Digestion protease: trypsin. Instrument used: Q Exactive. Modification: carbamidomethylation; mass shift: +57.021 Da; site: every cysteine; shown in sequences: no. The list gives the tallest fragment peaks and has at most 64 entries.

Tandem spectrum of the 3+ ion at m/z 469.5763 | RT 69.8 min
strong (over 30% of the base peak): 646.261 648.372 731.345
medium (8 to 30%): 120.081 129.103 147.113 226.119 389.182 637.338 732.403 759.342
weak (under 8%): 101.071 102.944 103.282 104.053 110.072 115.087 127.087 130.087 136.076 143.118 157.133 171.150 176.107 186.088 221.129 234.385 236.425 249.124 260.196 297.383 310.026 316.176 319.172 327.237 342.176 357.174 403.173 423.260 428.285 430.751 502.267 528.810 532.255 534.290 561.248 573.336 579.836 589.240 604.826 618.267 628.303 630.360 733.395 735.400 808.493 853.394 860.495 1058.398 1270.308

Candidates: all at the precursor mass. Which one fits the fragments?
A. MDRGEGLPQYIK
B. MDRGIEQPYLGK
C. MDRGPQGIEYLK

Option A, MDRGEGLPQYIK. Tally of matched b and y ions: 8 for A, 2 for B and 4 for C.

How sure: high
Labelled peaks: 147.113 y1 | 260.196 y2 | 423.260 y3 | 648.372 y5 | 403.173 b3 | 589.240 b5 | 646.261 b6 | 759.342 b7 | 129.103 y1-H2O | 130.087 y1-NH3 | 534.290 y4-NH3 | 316.176 y5-NH3(2+) | 561.248 a5 | 618.267 a6 | 731.345 a7 | 357.174 int GEGL | 389.182 int PQY | 502.267 int LPQY | 101.071 immonium Q | 104.053 immonium M | 136.076 immonium Y